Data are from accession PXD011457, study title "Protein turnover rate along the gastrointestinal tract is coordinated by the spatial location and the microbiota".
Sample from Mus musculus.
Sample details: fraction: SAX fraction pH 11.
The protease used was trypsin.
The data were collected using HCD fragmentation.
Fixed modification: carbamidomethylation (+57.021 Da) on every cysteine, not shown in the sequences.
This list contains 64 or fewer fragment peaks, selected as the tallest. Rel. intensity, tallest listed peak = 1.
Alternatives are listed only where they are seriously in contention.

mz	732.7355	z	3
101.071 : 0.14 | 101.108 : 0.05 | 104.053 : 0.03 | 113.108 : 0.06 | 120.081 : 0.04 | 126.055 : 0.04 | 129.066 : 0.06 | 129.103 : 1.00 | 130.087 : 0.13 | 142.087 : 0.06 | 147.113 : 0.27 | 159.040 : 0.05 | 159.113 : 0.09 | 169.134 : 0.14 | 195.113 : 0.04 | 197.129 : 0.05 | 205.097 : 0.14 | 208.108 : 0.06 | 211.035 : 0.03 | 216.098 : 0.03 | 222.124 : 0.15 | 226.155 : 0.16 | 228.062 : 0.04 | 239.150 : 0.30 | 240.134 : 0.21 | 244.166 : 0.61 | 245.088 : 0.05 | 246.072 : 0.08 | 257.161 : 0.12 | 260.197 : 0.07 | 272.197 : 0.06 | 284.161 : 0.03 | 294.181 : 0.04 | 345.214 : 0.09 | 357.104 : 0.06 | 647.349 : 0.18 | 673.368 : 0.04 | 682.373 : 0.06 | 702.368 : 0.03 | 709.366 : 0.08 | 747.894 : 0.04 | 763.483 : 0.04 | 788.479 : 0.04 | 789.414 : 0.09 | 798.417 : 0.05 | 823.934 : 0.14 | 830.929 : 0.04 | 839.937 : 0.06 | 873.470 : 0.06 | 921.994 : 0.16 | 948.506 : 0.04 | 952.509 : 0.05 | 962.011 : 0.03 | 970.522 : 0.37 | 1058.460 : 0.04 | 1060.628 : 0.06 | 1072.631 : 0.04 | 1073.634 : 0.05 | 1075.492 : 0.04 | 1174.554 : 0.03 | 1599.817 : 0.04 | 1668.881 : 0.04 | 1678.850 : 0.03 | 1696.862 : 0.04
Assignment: KQPPVSLLRPLCETMTTPK
ID confidence: probable
Modified residues: only the fixed ones; Precursor error: +1.8 ppm; Intensity explained: 62%; Bonds covered: 7 of 18; Source protein: NACHT, LRR and PYD domains-containing protein 6 (Nlrp6, Q91WS2); Residues: 701-719; Taxon: Mus musculus; Stretches of unproven order: K1-Q2, S6-T16
Identified fragments: 101.07 [immonium Q]; 101.11 [a1]; 104.05 [immonium M]; 129.10 [y1-H2O]; 130.09 [y1-NH3]; 147.11 [y1]; 226.16 [y2-H2O]; 239.15 [b2-H2O]; 240.13 [b2-NH3]; 244.17 [y2]; 257.16 [b2]; 284.16 [int. PVS]; 294.18 [int. PPV]; 345.21 [y3]; 647.35 [y17^3]; 823.93 [y14^2]; 873.47 [y15^2]; 921.99 [y16^2]; 962.01 [y17-NH3^2]; 970.52 [y17^2]